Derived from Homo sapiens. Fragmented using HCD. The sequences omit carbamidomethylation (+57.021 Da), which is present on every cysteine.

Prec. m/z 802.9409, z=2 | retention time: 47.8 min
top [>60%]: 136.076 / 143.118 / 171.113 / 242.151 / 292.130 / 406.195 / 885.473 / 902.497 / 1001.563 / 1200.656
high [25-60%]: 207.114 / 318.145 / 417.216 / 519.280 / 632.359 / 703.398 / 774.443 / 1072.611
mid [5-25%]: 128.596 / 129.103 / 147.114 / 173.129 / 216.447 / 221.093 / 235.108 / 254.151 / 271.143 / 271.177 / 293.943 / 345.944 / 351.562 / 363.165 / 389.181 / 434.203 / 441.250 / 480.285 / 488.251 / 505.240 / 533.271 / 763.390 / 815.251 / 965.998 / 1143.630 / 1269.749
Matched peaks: 147.114 -> y1, 406.195 -> y4, 519.280 -> y5, 632.359 -> y6, 703.398 -> y7, 774.443 -> y8, 902.497 -> y9, 1001.563 -> y10, 1072.611 -> y11, 1143.630 -> y12, 1200.656 -> y13, 171.113 -> b2, 242.151 -> b3, 533.271 -> b6, 129.103 -> y1-H2O, 885.473 -> y9-NH3, 143.118 -> a2, 207.114 -> int. AY-CO, 221.093 -> int. YG, 235.108 -> int. AY, 271.143 -> int. QAA, 292.130 -> int. AYG, 363.165 -> int. AYGA, 136.076 -> imm(Y)
Top candidate: AVAYGAAVQAAILSGDK (confidence 0.99)
Modifications: none; Formula: C71H117N19O23; Error: +6.4 ppm; Explained intensity: 74%; Species: Homo sapiens; Neutral mass: 1603.867 Da; Stretches of unproven order: A1-V2, S14-D16